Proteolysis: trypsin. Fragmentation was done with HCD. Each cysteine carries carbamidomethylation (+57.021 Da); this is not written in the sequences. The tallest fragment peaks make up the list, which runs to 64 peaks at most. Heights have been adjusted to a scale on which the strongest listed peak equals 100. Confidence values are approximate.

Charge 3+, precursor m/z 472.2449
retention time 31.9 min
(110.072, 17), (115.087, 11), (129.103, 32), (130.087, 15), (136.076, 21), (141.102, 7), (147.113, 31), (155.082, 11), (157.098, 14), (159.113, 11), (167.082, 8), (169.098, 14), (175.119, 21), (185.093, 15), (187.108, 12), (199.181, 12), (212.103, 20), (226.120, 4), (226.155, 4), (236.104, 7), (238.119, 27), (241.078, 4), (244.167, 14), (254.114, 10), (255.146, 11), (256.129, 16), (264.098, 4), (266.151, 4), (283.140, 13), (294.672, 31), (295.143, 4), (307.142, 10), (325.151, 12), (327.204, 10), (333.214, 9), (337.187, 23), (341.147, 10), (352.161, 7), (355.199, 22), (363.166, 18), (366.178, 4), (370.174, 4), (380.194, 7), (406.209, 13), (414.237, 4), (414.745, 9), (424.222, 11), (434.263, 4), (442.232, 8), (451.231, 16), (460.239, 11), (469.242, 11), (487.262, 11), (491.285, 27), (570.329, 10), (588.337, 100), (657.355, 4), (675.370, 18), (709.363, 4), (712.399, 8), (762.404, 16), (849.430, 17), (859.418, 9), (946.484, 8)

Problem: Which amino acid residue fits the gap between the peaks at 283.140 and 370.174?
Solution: Delta = 87.034; match: serine (S) (residue mass 87.032).

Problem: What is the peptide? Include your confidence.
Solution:
  GGPASVPSSSPGTSVK (almost certain, 99%)

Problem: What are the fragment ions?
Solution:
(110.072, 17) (?), (115.087, 11) (?), (129.103, 32) (y1-H2O), (130.087, 15) (y1-NH3), (136.076, 21) (?), (141.102, 7) (internal PA-CO), (147.113, 31) (y1), (155.082, 11) (internal GP), (157.098, 14) (internal PS-CO), (159.113, 11) (internal SV-CO), (167.082, 8) (internal PS-H2O), (169.098, 14) (internal PA), (175.119, 21) (?), (185.093, 15) (internal PS), (187.108, 12) (internal SV), (199.181, 12) (?), (212.103, 20) (b3), (226.120, 4) (internal GPA), (226.155, 4) (?), (236.104, 7) (?), (238.119, 27) (internal PAS-H2O), (241.078, 4) (?), (244.167, 14) (?), (254.114, 10) (?), (255.146, 11) (a4), (256.129, 16) (internal PAS), (264.098, 4) (?), (266.151, 4) (?), (283.140, 13) (b4), (294.672, 31) (y6^2+), (295.143, 4) (?), (307.142, 10) (?), (325.151, 12) (?), (327.204, 10) (?), (333.214, 9) (y3), (337.187, 23) (?), (341.147, 10) (?), (352.161, 7) (b5-H2O), (355.199, 22) (internal PASV), (363.166, 18) (?), (366.178, 4) (?), (370.174, 4) (b5), (380.194, 7) (?), (406.209, 13) (?), (414.237, 4) (?), (414.745, 9) (?), (424.222, 11) (?), (434.263, 4) (y4), (442.232, 8) (internal PGTSV), (451.231, 16) (b6-H2O), (460.239, 11) (?), (469.242, 11) (b6), (487.262, 11) (?), (491.285, 27) (y5), (570.329, 10) (y6-H2O), (588.337, 100) (y6), (657.355, 4) (y7-H2O), (675.370, 18) (y7), (709.363, 4) (?), (712.399, 8) (?), (762.404, 16) (y8), (849.430, 17) (y9), (859.418, 9) (?), (946.484, 8) (y10)